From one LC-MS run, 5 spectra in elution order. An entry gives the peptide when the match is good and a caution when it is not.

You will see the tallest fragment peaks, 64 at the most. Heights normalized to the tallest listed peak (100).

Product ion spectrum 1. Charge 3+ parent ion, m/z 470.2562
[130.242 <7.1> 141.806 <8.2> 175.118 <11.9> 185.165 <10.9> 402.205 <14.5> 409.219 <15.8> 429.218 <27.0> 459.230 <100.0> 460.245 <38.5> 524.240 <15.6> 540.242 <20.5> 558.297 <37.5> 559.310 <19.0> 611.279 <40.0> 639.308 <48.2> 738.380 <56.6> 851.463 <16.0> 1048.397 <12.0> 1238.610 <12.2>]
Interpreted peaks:
175.118: y(1)
402.205: y(4)
459.230: y(5)
540.242: b(5)
558.297: y(6)
639.308: b(6)
738.380: b(7)
851.463: b(8)
Potential peptides:
  STVHDVVLVGGST(-18.01)R - 60%
  STVHDVVLVGGS(-18.01)TR - 25%
The doubt is over which residue is modified.
Neutral mass: 1407.747 Da

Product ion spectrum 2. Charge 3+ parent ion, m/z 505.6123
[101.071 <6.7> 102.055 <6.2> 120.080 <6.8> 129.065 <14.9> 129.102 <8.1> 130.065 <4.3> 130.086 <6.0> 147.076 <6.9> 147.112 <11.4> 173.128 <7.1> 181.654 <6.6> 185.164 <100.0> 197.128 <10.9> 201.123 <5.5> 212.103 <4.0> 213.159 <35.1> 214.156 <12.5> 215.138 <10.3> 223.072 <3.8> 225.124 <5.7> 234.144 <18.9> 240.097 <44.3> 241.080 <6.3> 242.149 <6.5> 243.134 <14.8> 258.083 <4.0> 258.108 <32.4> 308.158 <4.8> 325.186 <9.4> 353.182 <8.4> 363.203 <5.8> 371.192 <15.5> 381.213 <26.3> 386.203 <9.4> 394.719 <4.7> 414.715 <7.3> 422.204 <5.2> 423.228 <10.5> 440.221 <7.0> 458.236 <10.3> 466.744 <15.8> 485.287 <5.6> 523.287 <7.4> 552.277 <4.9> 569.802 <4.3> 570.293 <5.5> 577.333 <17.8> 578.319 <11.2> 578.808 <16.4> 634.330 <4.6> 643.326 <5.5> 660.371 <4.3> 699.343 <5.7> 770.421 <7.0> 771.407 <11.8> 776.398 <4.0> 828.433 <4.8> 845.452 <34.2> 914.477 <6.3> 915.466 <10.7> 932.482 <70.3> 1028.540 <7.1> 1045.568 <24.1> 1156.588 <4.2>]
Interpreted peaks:
101.071: immonium Q
102.055: immonium E
120.080: immonium F
129.102: y(1)-H2O
130.086: y(1)-NH3
147.112: y(1)
173.128: internal LS-CO
185.164: a(2)
197.128: internal PV
201.123: internal LS
212.103: internal QT(-18.01)
213.159: b(2)
214.156: internal QL-CO
215.138: internal LE-CO
225.124: internal LE-H2O
234.144: y(2)
240.097: internal EQ-H2O
242.149: internal QL
243.134: internal LE
258.108: internal EQ
353.182: internal LEQ-H2O
363.203: y(3)-H2O
371.192: internal LEQ
381.213: y(3)
386.203: y(7)-NH3^2
394.719: y(7)^2
414.715: y(8)-NH3^2
423.228: y(8)^2
458.236: y(9)-NH3^2
466.744: y(9)^2
523.287: y(10)^2
577.333: y(5)
578.808: y(11)-NH3^2
643.326: y(12)-NH3^2
660.371: y(6)
770.421: y(7)-H2O
771.407: y(7)-NH3
845.452: y(8)
914.477: y(9)-H2O
932.482: y(9)
1028.540: y(10)-NH3
1045.568: y(10)
1156.588: y(11)-NH3
Potential peptides:
  VLEQLSGQT(-18.01)PVFSK - 90%
Precursor mass error: +0.7 ppm; Bond coverage: 10 of 13; Neutral mass: 1513.815 Da; Stretches of unproven order: V1-L2, E3-Q4, P10-V11

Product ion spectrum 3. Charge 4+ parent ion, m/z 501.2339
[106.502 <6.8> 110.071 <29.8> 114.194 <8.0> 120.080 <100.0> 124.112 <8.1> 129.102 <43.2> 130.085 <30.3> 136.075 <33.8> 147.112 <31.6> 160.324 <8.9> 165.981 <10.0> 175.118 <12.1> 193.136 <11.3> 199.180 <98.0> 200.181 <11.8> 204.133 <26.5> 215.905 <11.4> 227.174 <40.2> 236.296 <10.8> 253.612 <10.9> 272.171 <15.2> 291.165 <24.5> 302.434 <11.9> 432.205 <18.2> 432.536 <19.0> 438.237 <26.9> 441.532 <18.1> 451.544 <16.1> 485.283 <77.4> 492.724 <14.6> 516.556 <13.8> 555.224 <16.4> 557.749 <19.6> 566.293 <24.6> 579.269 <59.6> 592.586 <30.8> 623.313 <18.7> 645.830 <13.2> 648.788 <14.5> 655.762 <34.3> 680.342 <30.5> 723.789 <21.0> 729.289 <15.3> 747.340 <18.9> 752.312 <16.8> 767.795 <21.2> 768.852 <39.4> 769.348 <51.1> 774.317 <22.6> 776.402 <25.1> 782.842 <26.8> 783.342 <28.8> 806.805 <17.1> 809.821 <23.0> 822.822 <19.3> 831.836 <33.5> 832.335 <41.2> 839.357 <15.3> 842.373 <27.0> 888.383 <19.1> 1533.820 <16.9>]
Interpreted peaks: no assignments
Potential peptides: unknown
Neutral mass: 2000.906 Da

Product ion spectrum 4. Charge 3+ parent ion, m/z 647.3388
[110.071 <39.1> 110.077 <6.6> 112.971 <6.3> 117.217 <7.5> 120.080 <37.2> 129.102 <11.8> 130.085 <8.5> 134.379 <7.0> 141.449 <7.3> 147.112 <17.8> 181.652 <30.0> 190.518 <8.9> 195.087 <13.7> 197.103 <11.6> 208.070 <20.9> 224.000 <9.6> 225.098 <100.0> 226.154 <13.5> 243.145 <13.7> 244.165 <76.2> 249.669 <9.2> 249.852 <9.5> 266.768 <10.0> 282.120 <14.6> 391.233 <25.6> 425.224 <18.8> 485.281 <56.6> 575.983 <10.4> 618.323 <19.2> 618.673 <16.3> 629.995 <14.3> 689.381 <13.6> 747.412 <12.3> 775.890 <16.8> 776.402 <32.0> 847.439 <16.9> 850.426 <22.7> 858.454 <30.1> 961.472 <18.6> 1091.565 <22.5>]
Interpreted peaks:
110.071: immonium H
120.080: immonium F
129.102: y(1)-H2O
130.085: y(1)-NH3
147.112: y(1)
195.087: internal HG
197.103: a(2)
225.098: b(2)
226.154: y(2)-H2O
244.165: y(2)
282.120: b(3)
391.233: y(3)
425.224: b(8)^2
618.323: y(17)^3
747.412: y(14)-H2O^2
850.426: y(8)
858.454: y(16)^2
961.472: y(9)-NH3
1091.565: y(10)
Potential peptides:
  SHGFLLGHLQSSGLDFPK - 90%
Precursor mass error: -0.3 ppm; Bond coverage: 8 of 17; Source protein: Ketol-acid reductoisomerase, chloroplastic (At3g58610, Q05758); Neutral mass: 1938.995 Da; Stretches of unproven order: F4-H8, L9-Q10, S11-D15

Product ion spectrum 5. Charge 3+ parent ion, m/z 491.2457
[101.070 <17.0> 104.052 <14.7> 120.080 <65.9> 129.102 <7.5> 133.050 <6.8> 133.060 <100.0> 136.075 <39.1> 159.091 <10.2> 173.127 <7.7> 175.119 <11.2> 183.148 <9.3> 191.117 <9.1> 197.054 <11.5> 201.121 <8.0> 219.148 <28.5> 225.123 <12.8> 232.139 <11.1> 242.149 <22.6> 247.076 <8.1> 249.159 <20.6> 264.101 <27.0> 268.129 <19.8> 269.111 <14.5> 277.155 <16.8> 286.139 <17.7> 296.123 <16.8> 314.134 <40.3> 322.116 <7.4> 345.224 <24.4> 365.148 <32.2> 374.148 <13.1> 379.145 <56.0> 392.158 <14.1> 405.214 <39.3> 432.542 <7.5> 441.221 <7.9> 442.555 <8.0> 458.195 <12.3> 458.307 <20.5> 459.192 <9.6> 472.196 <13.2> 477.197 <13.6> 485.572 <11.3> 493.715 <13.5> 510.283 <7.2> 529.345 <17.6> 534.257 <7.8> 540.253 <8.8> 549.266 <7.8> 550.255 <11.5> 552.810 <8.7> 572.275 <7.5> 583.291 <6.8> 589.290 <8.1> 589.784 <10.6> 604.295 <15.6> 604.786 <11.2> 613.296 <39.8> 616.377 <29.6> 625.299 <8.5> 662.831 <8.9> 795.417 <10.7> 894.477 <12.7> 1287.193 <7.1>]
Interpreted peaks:
101.070: immonium Q
120.080: immonium F
175.119: y(1)
219.148: a(2)
232.139: y(2)
345.224: y(3)
458.307: y(4)
485.572: p-NH3^3
529.345: y(5)
549.266: y(11)^2
604.295: y(12)-H2O^2
604.786: y(12)-NH3^2
613.296: y(12)^2
616.377: y(6)
662.831: y(13)^2
Potential peptides:
  FVQAGSEVSALLGR and a calcium ion in place of two protons (+37.947 Da), position not fixed by the fragments - 90%
Source protein: ATP synthase subunit beta, chloroplastic (atpB, P19366); Neutral mass: 1470.715 Da

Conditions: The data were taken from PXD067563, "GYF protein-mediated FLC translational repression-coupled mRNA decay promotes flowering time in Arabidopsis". Sample source (organism): Arabidopsis thaliana. Seedling protein extract pulled down with GFP-Trap agarose, on-bead trypsin digestion, C18 ZipTip desalting, LC-MS/MS on Orbitrap Eclipse. Sample details: material: seedlings; time: 1 week old; genotype: wild type; treatment: GFP-Trap pull-down; extract: GFP-Trap immunoprecipitate, on-bead digest. Digestion was done with trypsin. The instrument in this experiment was Orbitrap Eclipse; ions were fragmented by HCD.